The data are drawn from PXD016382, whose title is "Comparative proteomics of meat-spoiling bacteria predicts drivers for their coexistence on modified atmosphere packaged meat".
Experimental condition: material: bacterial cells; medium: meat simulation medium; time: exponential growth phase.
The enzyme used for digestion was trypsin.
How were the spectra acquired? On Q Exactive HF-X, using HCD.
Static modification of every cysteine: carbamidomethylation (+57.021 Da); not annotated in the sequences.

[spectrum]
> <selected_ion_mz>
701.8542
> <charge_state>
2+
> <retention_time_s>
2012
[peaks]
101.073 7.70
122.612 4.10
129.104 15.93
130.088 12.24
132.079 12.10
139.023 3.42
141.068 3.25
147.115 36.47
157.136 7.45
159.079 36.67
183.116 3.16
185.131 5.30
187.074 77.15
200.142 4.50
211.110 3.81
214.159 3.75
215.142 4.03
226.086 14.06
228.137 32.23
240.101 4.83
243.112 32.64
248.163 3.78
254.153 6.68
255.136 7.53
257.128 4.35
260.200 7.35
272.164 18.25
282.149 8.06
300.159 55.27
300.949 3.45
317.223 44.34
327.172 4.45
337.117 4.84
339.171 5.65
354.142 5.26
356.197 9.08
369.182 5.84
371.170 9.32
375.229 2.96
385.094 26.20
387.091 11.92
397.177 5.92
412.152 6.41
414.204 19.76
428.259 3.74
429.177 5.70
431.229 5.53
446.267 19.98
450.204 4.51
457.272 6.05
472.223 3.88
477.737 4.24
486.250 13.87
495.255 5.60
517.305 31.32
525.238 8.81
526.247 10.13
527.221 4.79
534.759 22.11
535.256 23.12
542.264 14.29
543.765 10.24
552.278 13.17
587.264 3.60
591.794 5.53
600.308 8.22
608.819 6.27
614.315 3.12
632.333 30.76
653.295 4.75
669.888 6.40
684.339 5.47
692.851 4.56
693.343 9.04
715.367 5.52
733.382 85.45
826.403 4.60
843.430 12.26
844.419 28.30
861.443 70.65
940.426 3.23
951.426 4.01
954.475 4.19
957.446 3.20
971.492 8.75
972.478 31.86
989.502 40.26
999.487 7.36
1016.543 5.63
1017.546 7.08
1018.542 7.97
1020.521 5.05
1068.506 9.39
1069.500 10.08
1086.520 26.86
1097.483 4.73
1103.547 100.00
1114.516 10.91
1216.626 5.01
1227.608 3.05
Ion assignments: 147.115: y1, 260.200: y2, 317.223: y3, 446.267: y4, 517.305: y5, 632.333: y6, 733.382: y7, 861.443: y8, 431.229: y8^2, 989.502: y9, 495.255: y9^2, 1103.547: y10, 552.278: y10^2, 1216.626: y11, 608.819: y11^2, 187.074: b2, 300.159: b3, 414.204: b4, 542.264: b5, 957.446: b9, 129.104: y1-H2O, 130.088: y1-NH3, 428.259: y4-H2O, 715.367: y7-H2O, 843.430: y8-H2O, 844.419: y8-NH3, 971.492: y9-H2O, 972.478: y9-NH3, 486.250: y9-H2O^2, 1086.520: y10-NH3, 543.765: y10-NH3^2, 600.308: y11-NH3^2, 282.149: b3-H2O, 397.177: b4-NH3, 525.238: b5-NH3, 653.295: b6-NH3, 159.079: a2, 272.164: a3, 692.851: precursor-H2O^2, 693.343: precursor-NH3^2, 157.136: internal AI-CO, 185.131: internal AI, 200.142: internal IN-CO, 228.137: internal IN, 243.112: internal NQ, 257.128: internal QQ, 356.197: internal INQ, 371.170: internal NQQ, 472.223: internal NQQT, 101.073: imm. Q
Peptide call: DAINQQTDAEGLK
Est. probability: 0.99
Modifications: none
Calculated monoisotopic mass: 1401.6736 Da
Bonds covered: 11 of 12
From protein: Tyrosine--tRNA ligase (tyrS, A0AAW9JQI6)
Location: 11-23
Species: Carnobacterium maltaromaticum
Measured neutral mass: 1401.694 Da
Residues whose order the peaks leave open: D1-A2